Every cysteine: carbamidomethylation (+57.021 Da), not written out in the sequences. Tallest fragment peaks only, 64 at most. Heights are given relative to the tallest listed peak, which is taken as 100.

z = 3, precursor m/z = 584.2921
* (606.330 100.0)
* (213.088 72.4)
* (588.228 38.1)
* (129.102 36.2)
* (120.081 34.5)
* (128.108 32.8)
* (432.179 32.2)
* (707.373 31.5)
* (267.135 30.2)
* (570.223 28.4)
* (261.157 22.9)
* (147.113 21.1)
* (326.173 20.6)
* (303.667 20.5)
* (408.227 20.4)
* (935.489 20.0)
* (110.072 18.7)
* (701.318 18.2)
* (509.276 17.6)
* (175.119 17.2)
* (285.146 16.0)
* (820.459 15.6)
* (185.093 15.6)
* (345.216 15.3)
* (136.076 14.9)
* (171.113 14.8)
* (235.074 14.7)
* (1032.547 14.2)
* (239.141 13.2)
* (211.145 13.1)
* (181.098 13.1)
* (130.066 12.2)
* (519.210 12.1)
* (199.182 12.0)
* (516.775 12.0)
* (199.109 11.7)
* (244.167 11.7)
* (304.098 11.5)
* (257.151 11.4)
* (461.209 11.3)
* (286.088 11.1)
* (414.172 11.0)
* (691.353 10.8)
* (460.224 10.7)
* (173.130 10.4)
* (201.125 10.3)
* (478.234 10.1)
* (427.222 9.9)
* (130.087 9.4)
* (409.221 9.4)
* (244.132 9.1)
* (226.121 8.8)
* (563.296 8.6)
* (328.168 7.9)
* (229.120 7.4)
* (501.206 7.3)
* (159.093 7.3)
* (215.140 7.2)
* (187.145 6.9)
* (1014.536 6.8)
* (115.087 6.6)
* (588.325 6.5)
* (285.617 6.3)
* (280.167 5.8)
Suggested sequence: [Acetyl]-LEM[Oxidation]SSLPDLTPTFNK
Posterior probability: 85%
Modifications: acetylation on the N-terminus and oxidation on M3
Precursor error: +2.8 ppm
Intensity explained: 77%
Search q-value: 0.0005
Protein match: Laminin subunit beta-3 (LAMB3, Q13751)
Protein's organism: Homo sapiens
Measured neutral mass: 1749.854 Da
Stretches of unproven order: L1-E2, S5-L6
Peak annotations:
* (606.330 100.0) <y5>
* (213.088 72.4) <PD internal>
* (588.228 38.1) <b5-H2O>
* (129.102 36.2) <y1-H2O>
* (120.081 34.5) <imm(F)>
* (128.108 32.8) <a1>
* (432.179 32.2) <b3>
* (707.373 31.5) <y6>
* (267.135 30.2) <b2-H2O>
* (570.223 28.4) <?>
* (261.157 22.9) <y2>
* (147.113 21.1) <y1>
* (326.173 20.6) <LPD internal>
* (303.667 20.5) <y5^2+>
* (408.227 20.4) <y3>
* (935.489 20.0) <y8>
* (110.072 18.7) <?>
* (701.318 18.2) <b6-H2O>
* (509.276 17.6) <y4>
* (175.119 17.2) <?>
* (285.146 16.0) <b2>
* (820.459 15.6) <y7>
* (185.093 15.6) <PD-CO internal>
* (345.216 15.3) <?>
* (136.076 14.9) <?>
* (171.113 14.8) <TP-CO internal>
* (235.074 14.7) <M[Oxidation]S internal>
* (1032.547 14.2) <y9>
* (239.141 13.2) <?>
* (211.145 13.1) <LP internal>
* (181.098 13.1) <TP-H2O internal>
* (130.066 12.2) <?>
* (519.210 12.1) <b4>
* (199.182 12.0) <?>
* (516.775 12.0) <y9^2+>
* (199.109 11.7) <TP internal>
* (244.167 11.7) <?>
* (304.098 11.5) <?>
* (257.151 11.4) <a2>
* (461.209 11.3) <?>
* (286.088 11.1) <?>
* (414.172 11.0) <b3-H2O>
* (691.353 10.8) <?>
* (460.224 10.7) <PTFN internal>
* (173.130 10.4) <SL-CO internal>
* (201.125 10.3) <SL internal>
* (478.234 10.1) <?>
* (427.222 9.9) <PDLT internal>
* (130.087 9.4) <y1-NH3>
* (409.221 9.4) <?>
* (244.132 9.1) <y2-NH3>
* (226.121 8.8) <?>
* (563.296 8.6) <?>
* (328.168 7.9) <?>
* (229.120 7.4) <DL internal>
* (501.206 7.3) <b4-H2O>
* (159.093 7.3) <?>
* (215.140 7.2) <LT internal>
* (187.145 6.9) <LT-CO internal>
* (1014.536 6.8) <y9-H2O>
* (115.087 6.6) <?>
* (588.325 6.5) <y5-H2O>
* (285.617 6.3) <?>
* (280.167 5.8) <?>

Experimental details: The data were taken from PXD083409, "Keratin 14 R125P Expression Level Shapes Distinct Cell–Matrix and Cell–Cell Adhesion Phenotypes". The specimen is from Homo sapiens. Sample conditions: material: integrin adhesion complexes from keratinocytes; time: 72 h culture; extract: DTBP-crosslinked integrin adhesion complex isolation, in-gel trypsin digestion. Peptides were produced with trypsin as the protease. Mass spectrometer used: Q Exactive HF.